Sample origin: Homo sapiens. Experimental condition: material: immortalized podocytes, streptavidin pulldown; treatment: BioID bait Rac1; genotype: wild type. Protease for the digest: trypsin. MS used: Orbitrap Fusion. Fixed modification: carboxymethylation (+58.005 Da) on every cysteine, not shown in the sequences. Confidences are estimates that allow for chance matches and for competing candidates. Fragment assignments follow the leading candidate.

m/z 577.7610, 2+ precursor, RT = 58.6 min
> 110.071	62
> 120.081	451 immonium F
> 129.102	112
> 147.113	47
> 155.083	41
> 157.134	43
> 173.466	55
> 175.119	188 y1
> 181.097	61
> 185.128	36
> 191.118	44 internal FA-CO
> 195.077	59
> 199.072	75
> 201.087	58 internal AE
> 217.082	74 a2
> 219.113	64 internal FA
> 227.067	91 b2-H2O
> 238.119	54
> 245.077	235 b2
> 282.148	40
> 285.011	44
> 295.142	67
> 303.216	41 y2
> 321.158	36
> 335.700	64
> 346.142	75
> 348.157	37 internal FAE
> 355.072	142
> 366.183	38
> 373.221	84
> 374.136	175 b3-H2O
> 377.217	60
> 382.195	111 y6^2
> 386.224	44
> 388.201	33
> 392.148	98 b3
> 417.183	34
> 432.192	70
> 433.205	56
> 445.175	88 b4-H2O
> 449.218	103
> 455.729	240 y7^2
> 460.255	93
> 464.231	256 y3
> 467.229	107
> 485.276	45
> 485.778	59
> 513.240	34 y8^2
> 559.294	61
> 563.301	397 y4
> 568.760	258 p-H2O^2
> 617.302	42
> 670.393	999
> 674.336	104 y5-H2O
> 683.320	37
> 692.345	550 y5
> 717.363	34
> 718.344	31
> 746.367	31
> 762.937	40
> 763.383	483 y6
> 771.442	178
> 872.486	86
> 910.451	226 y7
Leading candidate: EDFAEVCKR (prob. 99%)
Monoisotopic mass: 1153.5074 Da; Mass error: +0.1 ppm; Share of listed intensity explained: 55%; Source protein: Multiple myeloma tumor-associated protein 2 (MMTAG2, Q9BU76); Organism: Homo sapiens; Measured neutral mass: 1153.507 Da
Probable second peptide in the scan: AGGPTTPLSPTR [z=2] - y3 373.221, y4 460.255, y6 670.393, y7 771.442, y8 872.486